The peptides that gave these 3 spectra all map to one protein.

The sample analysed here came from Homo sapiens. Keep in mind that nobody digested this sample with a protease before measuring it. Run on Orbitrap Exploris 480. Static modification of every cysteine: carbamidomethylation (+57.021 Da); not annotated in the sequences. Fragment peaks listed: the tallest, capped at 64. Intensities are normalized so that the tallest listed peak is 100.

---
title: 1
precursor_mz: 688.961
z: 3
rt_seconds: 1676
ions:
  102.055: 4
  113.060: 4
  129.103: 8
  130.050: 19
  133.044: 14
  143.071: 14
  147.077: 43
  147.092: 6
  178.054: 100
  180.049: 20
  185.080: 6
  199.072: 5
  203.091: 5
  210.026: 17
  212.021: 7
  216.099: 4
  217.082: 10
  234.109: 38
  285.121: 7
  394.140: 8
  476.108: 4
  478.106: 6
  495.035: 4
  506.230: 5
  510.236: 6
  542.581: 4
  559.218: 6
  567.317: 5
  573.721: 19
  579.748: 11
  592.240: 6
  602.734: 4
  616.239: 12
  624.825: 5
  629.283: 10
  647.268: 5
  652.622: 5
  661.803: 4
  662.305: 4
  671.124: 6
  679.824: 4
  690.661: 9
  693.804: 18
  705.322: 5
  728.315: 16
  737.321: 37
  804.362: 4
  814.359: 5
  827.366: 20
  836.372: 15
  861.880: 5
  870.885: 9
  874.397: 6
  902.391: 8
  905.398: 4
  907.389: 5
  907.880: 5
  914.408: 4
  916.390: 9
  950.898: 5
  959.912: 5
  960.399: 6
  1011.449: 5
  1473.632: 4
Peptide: SRMPICEHM[+15.9949]VESPTCSQ
Confidence: 99%
Also possible: -
What each peak is: imm(E) at 102.055, y1-NH3 at 130.050, imm(C(cam)) at 133.044, y1 at 147.077, y2-H2O at 216.099, y2-NH3 at 217.082, y2 at 234.109, y3 at 394.140, b8++ at 506.230, b9++ at 579.748, y5 at 592.240, b10++ at 629.283, b11++ at 693.804, b12++ at 737.321, b14-H2O++ at 827.366, b14++ at 836.372, b7 at 874.397, y8 at 907.389, b15-NH3++ at 907.880, b15++ at 916.390, b16-H2O++ at 950.898, b16++ at 959.912, b8 at 1011.449, b12 at 1473.632

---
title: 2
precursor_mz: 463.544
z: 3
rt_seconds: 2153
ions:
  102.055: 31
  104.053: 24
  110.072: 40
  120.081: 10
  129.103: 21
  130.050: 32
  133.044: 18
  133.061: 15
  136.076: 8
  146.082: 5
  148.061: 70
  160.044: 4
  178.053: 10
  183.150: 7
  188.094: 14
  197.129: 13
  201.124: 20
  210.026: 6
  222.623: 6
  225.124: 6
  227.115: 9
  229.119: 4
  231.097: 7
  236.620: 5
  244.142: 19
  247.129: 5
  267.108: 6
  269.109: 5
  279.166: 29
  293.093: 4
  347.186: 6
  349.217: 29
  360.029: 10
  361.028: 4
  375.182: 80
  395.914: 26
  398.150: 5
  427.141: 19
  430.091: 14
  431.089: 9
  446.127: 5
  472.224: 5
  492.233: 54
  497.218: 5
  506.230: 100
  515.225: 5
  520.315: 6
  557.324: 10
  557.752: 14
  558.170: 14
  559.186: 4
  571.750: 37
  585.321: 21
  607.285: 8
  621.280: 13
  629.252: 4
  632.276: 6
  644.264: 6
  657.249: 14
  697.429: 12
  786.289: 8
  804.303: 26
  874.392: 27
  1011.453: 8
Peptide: SRMPICEHMVE
Confidence: 99%
Also possible: -
What each peak is: imm(E) at 102.055, imm(M) at 104.053, imm(H) at 110.072, y1-H2O at 130.050, imm(C(cam)) at 133.044, y1 at 148.061, b3++ at 188.094, b2-NH3 at 227.115, y2-H2O at 229.119, b4++ at 236.620, b2 at 244.142, y2 at 247.129, int(EH) at 267.108, int(HM) at 269.109, a3 at 347.186, b3 at 375.182, int(EHM) at 398.150, int(CEH) at 427.141, y4-H2O at 497.218, b8++ at 506.230, y4 at 515.225, a5 at 557.324, b9++ at 571.750, b5 at 585.321, b10++ at 621.280, y6-H2O at 786.289, y6 at 804.303, b7 at 874.392, b8 at 1011.453

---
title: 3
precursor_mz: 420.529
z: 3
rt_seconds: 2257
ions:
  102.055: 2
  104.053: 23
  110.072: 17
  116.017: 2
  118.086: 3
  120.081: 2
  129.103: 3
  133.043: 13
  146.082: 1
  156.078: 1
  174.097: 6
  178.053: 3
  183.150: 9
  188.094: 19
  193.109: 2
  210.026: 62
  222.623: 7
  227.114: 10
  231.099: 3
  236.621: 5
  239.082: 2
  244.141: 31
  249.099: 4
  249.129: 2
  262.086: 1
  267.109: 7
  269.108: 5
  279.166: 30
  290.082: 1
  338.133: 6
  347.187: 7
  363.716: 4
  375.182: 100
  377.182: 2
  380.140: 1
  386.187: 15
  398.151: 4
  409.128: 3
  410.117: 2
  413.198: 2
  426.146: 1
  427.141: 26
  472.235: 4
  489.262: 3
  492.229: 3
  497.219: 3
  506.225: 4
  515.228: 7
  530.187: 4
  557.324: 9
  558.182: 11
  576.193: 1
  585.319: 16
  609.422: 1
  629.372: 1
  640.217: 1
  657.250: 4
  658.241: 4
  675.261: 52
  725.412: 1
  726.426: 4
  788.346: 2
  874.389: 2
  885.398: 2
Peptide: SRMPICEHMV
Confidence: 99%
Also possible: -
What each peak is: imm(E) at 102.055, imm(M) at 104.053, imm(H) at 110.072, y1 at 118.086, imm(C(cam)) at 133.043, b3++ at 188.094, b2-NH3 at 227.114, b4++ at 236.621, b2 at 244.141, int(EH-H2O) at 249.099, y2 at 249.129, int(CE-CO) at 262.086, int(EH) at 267.109, int(HM) at 269.108, int(CE) at 290.082, y5++ at 338.133, a3 at 347.187, b3 at 375.182, int(EHM-H2O) at 380.140, y3 at 386.187, int(EHM) at 398.151, int(CEH-H2O) at 409.128, int(CEH) at 427.141, b4 at 472.235, y4-H2O at 497.219, b8++ at 506.225, y4 at 515.228, a5 at 557.324, int(CEHM) at 558.182, b5 at 585.319, y5-H2O at 657.250, y5 at 675.261, y6 at 788.346, b7 at 874.389, y7 at 885.398

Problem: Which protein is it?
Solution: Serine protease inhibitor Kazal-type 4 (SPINK4, O60575).

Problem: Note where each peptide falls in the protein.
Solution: SRMPICEHMV (32-41), SRMPICEHMVE (32-42), SRMPICEHMVESPTCSQ (32-48).

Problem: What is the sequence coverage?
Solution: Sequence coverage is 20% (17 of 86 residues).